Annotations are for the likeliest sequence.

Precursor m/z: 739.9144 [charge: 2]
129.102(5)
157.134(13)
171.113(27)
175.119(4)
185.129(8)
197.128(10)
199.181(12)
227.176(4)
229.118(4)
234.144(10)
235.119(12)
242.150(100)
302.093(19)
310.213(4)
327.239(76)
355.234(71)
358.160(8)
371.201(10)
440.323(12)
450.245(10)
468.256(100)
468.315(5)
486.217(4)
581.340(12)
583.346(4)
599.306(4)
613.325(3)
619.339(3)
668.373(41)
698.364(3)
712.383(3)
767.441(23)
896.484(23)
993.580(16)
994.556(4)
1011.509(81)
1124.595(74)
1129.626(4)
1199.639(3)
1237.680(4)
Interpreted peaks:
y4 468.256
b3 242.150
y9 1011.509
a4 327.239
y10 1124.595
b4 355.234
y6 668.373
b2 171.113
y7 767.441
y8 896.484
AI-CO internal 157.134
y5 581.340
PH internal 235.119
a5 440.323
II-CO internal 199.181
y3 371.201
y4-H2O 450.245
y2 234.144
IDE internal 358.160
AI internal 185.129
b5 468.315
y1-H2O 129.102
y11 1237.680
ID internal 229.118
II internal 227.176
b6 583.346
b7 712.383
y11 2+ 619.339
Sequence: LGAIIDEVSLPHSK (almost certain, 99%)
Modified residues: none
Cleavages seen: 11 of 13
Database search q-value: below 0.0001
Observed mass: 1477.814 Da

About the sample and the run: Label-free proteomics of water kefir lactic acid bacteria (Lactobacillus nagelii and Lactobacillus hordei) grown alone or in co-culture with Saccharomyces cerevisiae, to predict metabolic exchange between bacteria and yeast. Cultures were grown in water kefir medium for 10 h in triplicate; this dataset holds a single-culture L. hordei run. Sample details: organism: Liquorilactobacillus hordei; strain: TMW 1.1822; material: whole culture cells; treatment: none (single culture); time: 10 hour; medium: water kefir medium. The peptides result from digestion with trypsin. Measured on Q Exactive HF (HCD).